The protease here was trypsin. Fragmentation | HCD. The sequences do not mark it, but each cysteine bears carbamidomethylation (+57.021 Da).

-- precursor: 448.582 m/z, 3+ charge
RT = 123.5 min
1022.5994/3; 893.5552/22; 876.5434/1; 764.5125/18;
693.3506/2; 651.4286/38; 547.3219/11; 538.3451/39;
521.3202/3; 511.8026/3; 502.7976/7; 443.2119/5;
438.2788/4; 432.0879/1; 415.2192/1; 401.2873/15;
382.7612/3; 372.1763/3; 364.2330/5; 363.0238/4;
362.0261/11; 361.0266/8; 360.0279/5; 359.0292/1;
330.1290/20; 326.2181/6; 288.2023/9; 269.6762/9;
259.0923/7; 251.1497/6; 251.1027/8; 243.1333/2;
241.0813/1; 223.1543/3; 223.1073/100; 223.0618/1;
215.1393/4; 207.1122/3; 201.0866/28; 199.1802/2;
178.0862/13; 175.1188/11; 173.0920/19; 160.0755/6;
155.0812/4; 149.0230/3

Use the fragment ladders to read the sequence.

The precursor sits at m/z 448.582 with charge 3+, so the neutral mass is 1342.724 Da.

y ladder (C-terminus first), start = water + proton (19.018):
y1 175.1188: +156.1010 = R
y2 288.2023: +113.0835 = L/I
y3 401.2873: +113.0850 = L/I
y4 538.3451: +137.0578 = H
y5 651.4286: +113.0835 = L/I
y6 764.5125: +113.0839 = L/I
y7 893.5552: +129.0427 = E
y8 1022.5994: +129.0442 = E
Delta mass, final y ion to intact peptide (MH+): 321.13 = an unresolved gap

From these steps alone: {321.13}EELLHLLR. Each L may be isoleucine.

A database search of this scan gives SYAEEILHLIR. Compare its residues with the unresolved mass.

SYA weighs 321.132, for the gap of 321.13.
Total: 1342.725 Da calculated, 1342.724 Da from the precursor.

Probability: 99%
Interpreted peaks: 173.0920 [internal AE-28], 175.1188 [y1], 201.0866 [internal AE], 215.1393 [internal EI-28], 223.1073 [a2], 223.1543 [internal LH-28], 241.0813 [internal EE-18], 243.1333 [internal EI], 251.1027 [b2], 251.1497 [internal LH], 259.0923 [internal EE], 269.6762 [y4^2], 288.2023 [y2], 326.2181 [y5^2], 330.1290 [internal AEE], 364.2330 [internal ILH], 372.1763 [internal EEI], 382.7612 [y6^2], 401.2873 [y3], 438.2788 [y7-18^2], 443.2119 [internal AEEI], 502.7976 [y8-18^2], 511.8026 [y8^2], 521.3202 [y4-17], 538.3451 [y4], 547.3219 [y9^2], 651.4286 [y5], 764.5125 [y6], 893.5552 [y7], 1022.5994 [y8]